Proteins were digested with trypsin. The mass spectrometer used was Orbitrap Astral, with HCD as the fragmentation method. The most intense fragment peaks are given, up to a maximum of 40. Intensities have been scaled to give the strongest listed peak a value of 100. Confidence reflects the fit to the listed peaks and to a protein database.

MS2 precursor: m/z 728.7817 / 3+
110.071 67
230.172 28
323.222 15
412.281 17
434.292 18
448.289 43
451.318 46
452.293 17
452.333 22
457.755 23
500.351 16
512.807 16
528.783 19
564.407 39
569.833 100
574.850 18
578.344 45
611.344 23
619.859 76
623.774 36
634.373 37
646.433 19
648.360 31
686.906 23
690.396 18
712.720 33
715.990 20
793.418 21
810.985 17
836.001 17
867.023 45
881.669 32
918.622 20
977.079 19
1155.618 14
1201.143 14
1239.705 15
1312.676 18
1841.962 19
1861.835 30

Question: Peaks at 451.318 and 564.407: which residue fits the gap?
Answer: It works out to 113.089, which fits leucine or isoleucine (L/I) (residue mass 113.084).

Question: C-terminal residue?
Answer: Lysine, symbol K.

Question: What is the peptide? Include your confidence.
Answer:
1) (tmtpro)-LLNLHENQIQIIK(tmtpro), probability 99%

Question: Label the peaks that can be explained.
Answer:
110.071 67 immonium H
230.172 28 ?
323.222 15 ?
412.281 17 ?
434.292 18 y1-NH3
448.289 43 b5^2+
451.318 46 y1
452.293 17 ?
452.333 22 ?
457.755 23 ?
500.351 16 ?
512.807 16 b6^2+
528.783 19 ?
564.407 39 y2
569.833 100 b7^2+
574.850 18 ?
578.344 45 ?
611.344 23 ?
619.859 76 ?
623.774 36 ?
634.373 37 ?
646.433 19 ?
648.360 31 ?
686.906 23 ?
690.396 18 b9^2+
712.720 33 ?
715.990 20 ?
793.418 21 ?
810.985 17 b11^2+
836.001 17 ?
867.023 45 ?
881.669 32 ?
918.622 20 y5
977.079 19 ?
1155.618 14 ?
1201.143 14 ?
1239.705 15 ?
1312.676 18 ?
1841.962 19 ?
1861.835 30 ?

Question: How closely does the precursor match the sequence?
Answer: By calculation the m/z is 728.7835, which means an error of -2.5 ppm.